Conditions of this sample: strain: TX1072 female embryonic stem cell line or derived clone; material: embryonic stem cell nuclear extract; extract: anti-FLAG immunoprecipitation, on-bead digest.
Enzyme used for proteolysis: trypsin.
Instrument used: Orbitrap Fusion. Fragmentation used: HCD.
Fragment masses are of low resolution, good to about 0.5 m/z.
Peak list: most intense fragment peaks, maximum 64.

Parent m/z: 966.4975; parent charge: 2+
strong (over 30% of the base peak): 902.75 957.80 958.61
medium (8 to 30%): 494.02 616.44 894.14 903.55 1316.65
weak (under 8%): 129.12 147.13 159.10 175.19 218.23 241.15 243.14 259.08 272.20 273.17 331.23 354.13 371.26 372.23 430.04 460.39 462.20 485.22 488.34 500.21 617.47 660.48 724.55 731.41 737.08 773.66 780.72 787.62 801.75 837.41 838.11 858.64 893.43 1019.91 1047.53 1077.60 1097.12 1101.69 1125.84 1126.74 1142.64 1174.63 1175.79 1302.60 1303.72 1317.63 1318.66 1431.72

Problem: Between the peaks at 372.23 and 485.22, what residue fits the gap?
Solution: It works out to 112.99, which fits leucine or isoleucine (L/I) (residue mass 113.08).

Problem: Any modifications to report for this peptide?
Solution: No.

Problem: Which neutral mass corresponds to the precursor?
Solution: 1930.980 Da, calculated as (m/z − 1.00728) × 2.

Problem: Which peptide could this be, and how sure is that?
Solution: EELIQSMDRVDREIAK
Conf.: very strong

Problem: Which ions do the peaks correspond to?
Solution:
129.12 → y1-H2O+
147.13 → y1+
259.08 → b2+
331.23 → y3+
372.23 → b3+
485.22 → b4+
494.02 → y8++
616.44 → y5+
617.47 → y5+ isotope
731.41 → y6+
737.08 → b12++
837.41 → y14++
957.80 → precursor-H2O++
1316.65 → b11+
1317.63 → b11+ isotope

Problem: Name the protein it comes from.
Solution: Nuclear receptor corepressor 1 (Ncor1, Q60974), residues 179 to 194.

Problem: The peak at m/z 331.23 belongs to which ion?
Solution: At m/z 331.23 the ion is y3+, which denotes the last 3 residues (IAK), charge 1+.

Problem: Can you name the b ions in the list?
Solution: b2, b3, b4, b11 and b12.